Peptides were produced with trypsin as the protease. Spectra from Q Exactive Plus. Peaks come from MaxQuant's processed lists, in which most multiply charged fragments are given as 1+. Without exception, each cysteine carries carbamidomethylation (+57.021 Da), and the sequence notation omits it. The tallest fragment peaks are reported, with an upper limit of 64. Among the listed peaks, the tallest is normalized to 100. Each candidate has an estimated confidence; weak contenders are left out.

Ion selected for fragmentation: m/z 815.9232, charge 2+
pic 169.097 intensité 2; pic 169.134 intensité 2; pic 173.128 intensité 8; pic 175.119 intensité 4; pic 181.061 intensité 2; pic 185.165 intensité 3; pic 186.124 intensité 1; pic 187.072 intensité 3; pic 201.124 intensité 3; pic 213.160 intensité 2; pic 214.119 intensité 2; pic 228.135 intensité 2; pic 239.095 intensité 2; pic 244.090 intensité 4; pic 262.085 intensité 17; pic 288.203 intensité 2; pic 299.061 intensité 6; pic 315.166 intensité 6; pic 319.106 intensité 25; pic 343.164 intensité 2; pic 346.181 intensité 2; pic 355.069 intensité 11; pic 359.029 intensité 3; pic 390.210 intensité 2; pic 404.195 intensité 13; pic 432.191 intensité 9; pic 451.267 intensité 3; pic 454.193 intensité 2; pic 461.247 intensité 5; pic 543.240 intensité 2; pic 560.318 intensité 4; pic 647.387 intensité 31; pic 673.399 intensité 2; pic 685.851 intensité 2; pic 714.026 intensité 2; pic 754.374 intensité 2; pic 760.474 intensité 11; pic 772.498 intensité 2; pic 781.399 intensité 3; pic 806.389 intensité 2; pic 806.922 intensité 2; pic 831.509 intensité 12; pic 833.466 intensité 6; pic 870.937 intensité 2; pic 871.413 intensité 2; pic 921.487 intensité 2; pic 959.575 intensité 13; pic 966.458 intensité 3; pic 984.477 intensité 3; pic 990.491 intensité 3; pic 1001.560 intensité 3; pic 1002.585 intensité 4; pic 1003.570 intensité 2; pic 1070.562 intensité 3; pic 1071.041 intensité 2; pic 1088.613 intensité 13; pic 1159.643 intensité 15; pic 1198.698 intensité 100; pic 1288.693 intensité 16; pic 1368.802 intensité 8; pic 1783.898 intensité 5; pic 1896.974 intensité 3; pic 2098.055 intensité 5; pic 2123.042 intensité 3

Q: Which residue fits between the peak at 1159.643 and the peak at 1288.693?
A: Gap of 129.050 observed, consistent with residue mass 129.043 for glutamate (E).

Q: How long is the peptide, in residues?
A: 15 residues in total.

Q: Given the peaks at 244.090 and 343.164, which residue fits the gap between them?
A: gap=99.074; residue=valine (V); residue mass=99.068

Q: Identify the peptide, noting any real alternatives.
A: GEGVEAEQALPVYLR
Conf.: 99%

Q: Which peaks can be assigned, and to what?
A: y1 (175.12) | b2 (187.07) | b3 (244.09) | y2 (288.20) | a4 (315.17) | b4 (343.16) | y3 (451.27) | b5-H2O (454.19) | b6 (543.24) | y5 (647.39) | y6 (760.47) | p-H2O++ (806.92) | y7 (831.51) | y8 (959.58) | b10-H2O (966.46) | b10 (984.48) | y9 (1088.61) | y10 (1159.64) | y11 (1288.69)

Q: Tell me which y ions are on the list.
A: y1, y2, y3, y5, y6, y7, y8, y9, y10 and y11.

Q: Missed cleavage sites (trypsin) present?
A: None present.